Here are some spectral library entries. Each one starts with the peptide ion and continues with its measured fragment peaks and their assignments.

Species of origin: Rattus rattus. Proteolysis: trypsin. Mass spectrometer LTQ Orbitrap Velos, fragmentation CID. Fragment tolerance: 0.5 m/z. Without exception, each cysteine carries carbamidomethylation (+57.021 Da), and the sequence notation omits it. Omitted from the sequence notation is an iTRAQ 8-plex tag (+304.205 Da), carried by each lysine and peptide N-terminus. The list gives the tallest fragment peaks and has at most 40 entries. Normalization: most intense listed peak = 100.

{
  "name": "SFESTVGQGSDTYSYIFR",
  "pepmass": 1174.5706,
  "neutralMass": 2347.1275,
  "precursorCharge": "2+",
  "MZ": [374.26, 668.40, 669.41, 755.44, 820.51, 838.51, 839.51, 856.47, 927.53, 937.53, 938.54, 949.55, 950.57, 955.51, 1012.58, 1064.47, 1140.61, 1141.62, 1208.56, 1209.59, 1319.61, 1320.59, 1376.62, 1393.58, 1394.58, 1395.57, 1399.62, 1400.63, 1492.69, 1493.62, 1593.68, 1594.66, 1663.68, 1680.73, 1681.70, 1682.69, 1809.77, 1810.79, 1956.95, 1957.96],
  "i": [12, 36, 9, 13, 15, 32, 12, 18, 9, 26, 13, 86, 46, 28, 9, 9, 30, 13, 46, 31, 13, 10, 10, 100, 86, 20, 40, 26, 26, 21, 17, 17, 12, 49, 39, 13, 15, 14, 20, 20],
  "ann": ["", "b3+", "b3+ isotope", "b4+", "", "b5-H2O+", "b5-H2O+ isotope", "b5+", "a6+", "b6-H2O+", "b6-H2O+ isotope", "y7+", "y7+ isotope", "b6+", "b7+", "y8+", "b8+", "b8+ isotope", "y10+", "y10+ isotope", "y11-NH3+", "y11-NH3+ isotope", "y12-NH3+", "y12+", "y12+ isotope", "", "b11+", "b11+ isotope", "y13+", "y13+ isotope", "y14+", "y14+ isotope", "b13+", "y15+", "y15+ isotope", "", "y16+", "y16+ isotope", "y17+", "y17+ isotope"]
}
Match confidence: high

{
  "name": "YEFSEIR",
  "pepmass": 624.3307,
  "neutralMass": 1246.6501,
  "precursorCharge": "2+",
  "MZ": [201.19, 271.26, 288.29, 289.32, 440.36, 468.32, 469.37, 504.36, 569.38, 597.36, 598.39, 651.42, 652.41, 744.49, 762.52, 780.48, 781.47, 831.52, 932.52, 942.56, 943.55, 944.55, 959.54, 960.56, 961.55, 1025.55, 1027.54, 1028.56, 1029.56, 1030.54, 1073.56, 1083.62, 1087.59, 1099.58, 1101.65, 1102.63, 1103.60, 1104.55, 1105.62, 1106.59],
  "i": [5, 5, 60, 6, 6, 20, 4, 5, 3, 22, 3, 29, 9, 9, 5, 30, 11, 6, 6, 12, 100, 38, 6, 64, 23, 4, 5, 4, 10, 5, 7, 4, 4, 5, 8, 4, 9, 4, 8, 4],
  "ann": ["", "y2-NH3+", "y2+", "", "a1+", "b1+", "b1+ isotope", "y4+", "a2+", "b2+", "b2+ isotope", "y5+", "y5+ isotope", "b3+", "y6-H2O+", "y6+", "y6+ isotope", "b4+", "a5+", "b5-H2O+", "", "", "", "b5+", "b5+ isotope", "", "", "", "", "", "b6+", "", "", "", "", "", "", "", "", ""]
}
Match confidence: high

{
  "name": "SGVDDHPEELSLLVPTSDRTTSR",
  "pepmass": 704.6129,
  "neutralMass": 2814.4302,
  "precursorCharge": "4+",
  "MZ": [310.91, 356.25, 444.47, 451.39, 458.32, 490.01, 506.01, 510.85, 560.47, 571.41, 617.14, 620.42, 634.62, 635.73, 636.44, 655.54, 663.46, 664.48, 673.22, 674.22, 717.18, 718.78, 727.05, 773.73, 774.59, 778.50, 779.52, 783.66, 838.26, 839.26, 887.43, 893.64, 897.53, 902.86, 915.56, 916.56, 951.33, 952.23, 1003.55, 1086.67],
  "i": [10, 14, 10, 15, 13, 31, 11, 15, 13, 9, 25, 10, 15, 14, 10, 9, 46, 11, 16, 17, 36, 18, 15, 33, 9, 43, 13, 15, 59, 11, 11, 10, 10, 24, 35, 13, 100, 31, 14, 9],
  "ann": ["y5++", "", "", "", "b6++", "", "", "y9++", "y10++", "b8++", "y11++", "y5+", "y17+++", "", "", "", "b4+", "b4+ isotope", "", "", "y13++", "y19+++", "b11-H2O++", "y14++", "", "b5+", "b5+ isotope", "b12-H2O++", "y15++", "", "", "", "b6-H2O+", "y16++", "b6+", "b6+ isotope", "y17++", "", "y9-NH3+", ""]
}
Match confidence: high